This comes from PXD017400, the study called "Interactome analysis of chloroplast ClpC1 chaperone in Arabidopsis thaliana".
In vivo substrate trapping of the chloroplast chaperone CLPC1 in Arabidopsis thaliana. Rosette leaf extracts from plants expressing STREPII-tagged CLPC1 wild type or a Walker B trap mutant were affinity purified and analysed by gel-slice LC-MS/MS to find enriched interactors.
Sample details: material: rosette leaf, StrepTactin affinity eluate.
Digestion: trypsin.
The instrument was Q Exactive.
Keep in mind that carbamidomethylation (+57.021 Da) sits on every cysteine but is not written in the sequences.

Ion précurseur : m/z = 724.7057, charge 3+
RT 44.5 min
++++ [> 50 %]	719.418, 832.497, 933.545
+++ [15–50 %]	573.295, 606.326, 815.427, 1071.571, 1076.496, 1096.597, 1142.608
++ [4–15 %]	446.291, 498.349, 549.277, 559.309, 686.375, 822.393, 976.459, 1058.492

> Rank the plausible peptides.
ISEKDLECTYTIICSIVK
Estimated confidence: 99%

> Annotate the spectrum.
{"446.291": "y4+", "606.326": "y5+", "719.418": "y6+", "832.497": "y7+", "933.545": "y8+", "1096.597": "y9+", "573.295": "b5+", "686.375": "b6+", "815.427": "b7+", "1076.496": "b9+", "1058.492": "b9-H2O+"}

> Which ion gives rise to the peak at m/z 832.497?
m/z 832.497, ion y7+, the last 7 residues (IICSIVK), charge 1+.

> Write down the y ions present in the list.
y4, y5, y6, y7, y8 and y9.

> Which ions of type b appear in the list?
b5, b6, b7 and b9.

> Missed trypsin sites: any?
Yes: after K4 (1 in all).